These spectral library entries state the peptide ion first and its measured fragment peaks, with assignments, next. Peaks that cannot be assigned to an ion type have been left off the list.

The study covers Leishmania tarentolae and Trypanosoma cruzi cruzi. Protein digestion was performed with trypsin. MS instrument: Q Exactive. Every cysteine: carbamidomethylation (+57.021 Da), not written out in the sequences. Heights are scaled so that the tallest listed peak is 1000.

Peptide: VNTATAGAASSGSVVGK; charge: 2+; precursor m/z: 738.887
129.102,70 <y1-H2O>
145.097,85 <int. TA-CO>
147.113,93 <y1>
173.092,115 <int. TA>
186.124,78 <a2>
197.092,132 <b2-NH3>
198.088,87 <int. NT-H2O>
204.134,385 <y2>
214.118,564 <b2>
216.097,272 <int. NT>
271.141,84 <int. AGAA>
297.155,317 <b3-H2O>
303.202,448 <y3>
315.166,388 <b3>
368.191,322 <b4-H2O>
386.202,150 <b4>
402.269,83 <y4>
469.239,101 <b5-H2O>
487.253,72 <b5>
540.278,88 <b6-H2O>
546.323,157 <y6>
633.351,224 <y7>
720.390,348 <y8>
773.413,82 <y9-H2O>
791.426,585 <y9>
862.456,191 <y10>
919.482,1000 <y11>
990.519,648 <y12>
1091.572,785 <y13>
1162.609,250 <y14>
1245.641,91 <y15-H2O>
1263.641,237 <y15>
Conf.: 99%

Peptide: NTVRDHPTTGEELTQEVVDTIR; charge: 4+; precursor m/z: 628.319
175.119,116 <y1>
212.103,49 <int. TQ-H2O>
230.113,93 <int. TQ>
258.108,65 <int. QE>
359.156,48 <int. TQE>
389.248,309 <y3>
452.224,55 <b8-H2O²⁺>
461.232,83 <b8²⁺>
471.262,64 <b4>
504.278,423 <y4>
517.920,52 <b14³⁺>
586.294,52 <b5>
595.779,42 <b11-H2O²⁺>
596.277,53 <b11-NH3²⁺>
603.346,686 <y5>
604.786,383 <b11²⁺>
660.298,64 <b12-H2O²⁺>
660.803,84 <b12-H2O²⁺ M+1>
669.307,1000 <b12²⁺>
702.414,444 <y6>
723.352,375 <b6>
725.850,375 <b13²⁺>
767.373,176 <b14-H2O²⁺>
776.374,96 <b14²⁺>
831.458,376 <y7>
831.889,53 <b15-NH3²⁺>
840.400,77 <b15²⁺>
896.413,60 <b16-NH3²⁺>
904.927,107 <b16²⁺>
905.429,144 <b16²⁺ M+1>
942.492,96 <y8-NH3>
959.515,110 <y8>
Conf.: 99%